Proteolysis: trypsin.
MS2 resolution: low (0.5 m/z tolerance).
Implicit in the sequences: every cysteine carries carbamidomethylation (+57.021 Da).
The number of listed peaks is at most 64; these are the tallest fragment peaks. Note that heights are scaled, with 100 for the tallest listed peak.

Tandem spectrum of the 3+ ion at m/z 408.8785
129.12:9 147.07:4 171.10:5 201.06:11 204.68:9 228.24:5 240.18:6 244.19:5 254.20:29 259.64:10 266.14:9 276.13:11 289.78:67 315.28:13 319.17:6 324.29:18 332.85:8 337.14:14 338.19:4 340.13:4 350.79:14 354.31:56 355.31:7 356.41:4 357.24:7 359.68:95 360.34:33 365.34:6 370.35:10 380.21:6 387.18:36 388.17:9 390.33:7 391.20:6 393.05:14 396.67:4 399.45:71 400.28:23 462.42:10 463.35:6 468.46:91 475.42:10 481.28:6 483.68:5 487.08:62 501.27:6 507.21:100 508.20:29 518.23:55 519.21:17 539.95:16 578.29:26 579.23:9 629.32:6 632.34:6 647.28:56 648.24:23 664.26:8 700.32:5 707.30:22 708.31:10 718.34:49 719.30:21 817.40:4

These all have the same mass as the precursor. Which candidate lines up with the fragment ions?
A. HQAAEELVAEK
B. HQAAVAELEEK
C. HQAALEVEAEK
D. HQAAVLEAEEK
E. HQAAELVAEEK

Option B.

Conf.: 99%
Peaks accounted for: y1-H2O+ 129.12, y1+ 147.07, b4++ 204.68, b5++ 254.20, y4++ 259.64, b2+ 266.14, y2+ 276.13, b6++ 289.78, y5-H2O++ 315.28, b3-H2O+ 319.17, y5++ 324.29, b3+ 337.14, y6-H2O++ 350.79, b7++ 354.31, y6++ 359.68, a4+ 380.21, y3-H2O+ 387.18, b9++ 475.42, y4-NH3+ 501.27, b5+ 507.21, b5+ 13C 508.20, y4+ 518.23, y4+ 13C 519.21, b10++ 539.95, b6+ 578.29, b6+ 13C 579.23, y5-H2O+ 629.32, y5+ 647.28, y5+ 13C 648.24, y6-H2O+ 700.32, b7+ 707.30, b7+ 13C 708.31, y6+ 718.34, y6+ 13C 719.30, y7+ 817.40